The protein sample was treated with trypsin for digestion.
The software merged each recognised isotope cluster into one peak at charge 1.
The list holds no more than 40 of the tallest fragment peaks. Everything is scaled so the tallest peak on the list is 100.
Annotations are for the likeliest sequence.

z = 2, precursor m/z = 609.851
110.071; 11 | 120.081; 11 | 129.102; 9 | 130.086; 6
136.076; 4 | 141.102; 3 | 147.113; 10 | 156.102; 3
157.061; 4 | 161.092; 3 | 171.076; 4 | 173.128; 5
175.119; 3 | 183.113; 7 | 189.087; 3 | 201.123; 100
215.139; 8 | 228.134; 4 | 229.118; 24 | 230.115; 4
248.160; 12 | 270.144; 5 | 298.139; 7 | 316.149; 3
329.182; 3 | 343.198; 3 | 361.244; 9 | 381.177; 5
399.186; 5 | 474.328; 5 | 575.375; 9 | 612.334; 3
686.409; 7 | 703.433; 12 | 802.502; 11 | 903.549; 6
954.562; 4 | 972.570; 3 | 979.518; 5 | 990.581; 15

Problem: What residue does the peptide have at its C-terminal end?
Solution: That is lysine (K).

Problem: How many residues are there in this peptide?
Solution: Residue count: 11.

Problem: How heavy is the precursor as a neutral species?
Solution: The value is 1217.687 Da, the product of (m/z − 1.00728) and 2.

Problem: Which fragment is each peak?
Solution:
129.102 → y1-H2O+
130.086 → y1-NH3+
147.113 → y1+
161.092 → internal ST-CO
171.076 → internal ST-H2O
189.087 → internal ST
201.123 → a2+
215.139 → internal TL
228.134 → internal VQ
229.118 → b2+
230.115 → internal QT
248.160 → y2+
298.139 → b3-H2O+
316.149 → b3+
329.182 → internal TVQ
343.198 → internal QTL
361.244 → y3+
399.186 → b4-H2O+
474.328 → y4+
575.375 → y5+
686.409 → y6-NH3+
703.433 → y6+
802.502 → y7+
903.549 → y8+
972.570 → y9-H2O+
990.581 → y9+

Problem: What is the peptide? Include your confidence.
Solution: DLSTVQTLLTK [99%]

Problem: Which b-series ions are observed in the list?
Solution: b2 and b3.

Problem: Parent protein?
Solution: Spectrin alpha chain isoform X1 (LOC118262349, A0A9R0DVP7, Spodoptera frugiperda), residues 1980 to 1990; the same sequence is also encoded elsewhere (other genes: 1).

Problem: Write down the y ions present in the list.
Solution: y1, y2, y3, y4, y5, y6, y7, y8 and y9.

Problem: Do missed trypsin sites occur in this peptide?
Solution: Zero missed sites.